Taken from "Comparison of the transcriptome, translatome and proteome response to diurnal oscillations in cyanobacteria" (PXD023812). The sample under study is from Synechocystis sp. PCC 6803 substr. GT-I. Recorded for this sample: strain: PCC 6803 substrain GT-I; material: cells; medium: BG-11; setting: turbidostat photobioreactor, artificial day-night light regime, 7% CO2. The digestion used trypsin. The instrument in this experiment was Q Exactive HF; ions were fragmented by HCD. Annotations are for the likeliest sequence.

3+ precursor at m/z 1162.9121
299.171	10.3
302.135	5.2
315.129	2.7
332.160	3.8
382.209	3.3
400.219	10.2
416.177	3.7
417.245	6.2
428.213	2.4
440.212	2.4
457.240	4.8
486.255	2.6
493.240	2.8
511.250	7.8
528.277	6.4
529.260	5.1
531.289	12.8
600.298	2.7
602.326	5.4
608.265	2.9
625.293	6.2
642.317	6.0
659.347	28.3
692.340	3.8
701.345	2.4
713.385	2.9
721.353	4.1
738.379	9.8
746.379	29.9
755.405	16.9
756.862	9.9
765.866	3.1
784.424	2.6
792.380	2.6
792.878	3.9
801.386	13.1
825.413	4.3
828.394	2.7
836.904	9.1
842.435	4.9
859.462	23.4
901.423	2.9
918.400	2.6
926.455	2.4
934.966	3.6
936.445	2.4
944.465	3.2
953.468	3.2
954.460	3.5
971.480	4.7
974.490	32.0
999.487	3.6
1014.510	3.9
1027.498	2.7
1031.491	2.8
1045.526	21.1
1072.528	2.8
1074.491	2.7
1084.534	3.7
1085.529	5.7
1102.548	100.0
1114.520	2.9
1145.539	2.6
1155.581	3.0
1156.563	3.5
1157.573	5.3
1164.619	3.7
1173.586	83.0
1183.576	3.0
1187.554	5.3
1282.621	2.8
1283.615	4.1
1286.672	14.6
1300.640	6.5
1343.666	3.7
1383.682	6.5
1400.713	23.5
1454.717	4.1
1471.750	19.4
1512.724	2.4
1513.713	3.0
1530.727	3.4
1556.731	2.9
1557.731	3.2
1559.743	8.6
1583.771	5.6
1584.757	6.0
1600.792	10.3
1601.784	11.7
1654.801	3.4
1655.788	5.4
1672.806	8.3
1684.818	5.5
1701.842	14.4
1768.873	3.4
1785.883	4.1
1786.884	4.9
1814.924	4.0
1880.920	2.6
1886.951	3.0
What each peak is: y11 = 1102.548; y12 = 1173.586; y9 = 974.490; y7 = 746.379; y6 = 659.347; y14 = 1400.713; y8 = 859.462; y10 = 1045.526; y15 = 1471.750; b8 = 755.405; y13 = 1286.672; y17 = 1701.842; y4 = 531.289; y16 13C = 1601.784; y16 = 1600.792; b3 = 299.171; b4 = 400.219; b8-17 = 738.379; b17 = 1672.806; b6-17 = 511.250; b14-18 = 1383.682; b13 = 1300.640; b6 = 528.277; b7-17 = 625.293; y3 = 417.245; b7 = 642.317; y11-17 = 1085.529; y17-17 = 1684.818; y5 = 602.326; b17-17 = 1655.788; b12 = 1187.554; int TEA = 302.135; b9 = 842.435; b18 13C = 1786.884; b5 = 457.240; b10 = 971.480; b9-17 = 825.413; b13-17 = 1283.615; y15-17 = 1454.717; b18 = 1785.883; y18 = 1814.924; y16-17(2+) 13C = 792.878; y14-17(2+) = 692.340; y11-18 = 1084.534; int TEAN = 416.177; y19-17(2+) = 934.966; y12-17 = 1156.563; b10-17 = 954.460; b17-18 = 1654.801; b15 = 1530.727; b18-17 = 1768.873; b4-18 = 382.209; b10-18 = 953.468; y12-18 = 1155.581; b15-17 = 1513.713; b13-18 = 1282.621; b11 = 1072.528; int EAN = 315.129; y16-17(2+) = 792.380; b15-18 = 1512.724; int EANL = 428.213; b5-17 = 440.212
Interpretation: ANLTGANLSETDLTEAALTEANLAGADLSGANLER
ID confidence: 0.99
Mods: none; Elemental formula: C144H240N42O58; Precursor mass error: +0.7 ppm; Intensity explained: 81%; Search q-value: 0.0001; From protein: Uncharacterized protein slr0516 (slr0516, Q55837); Location: 83-117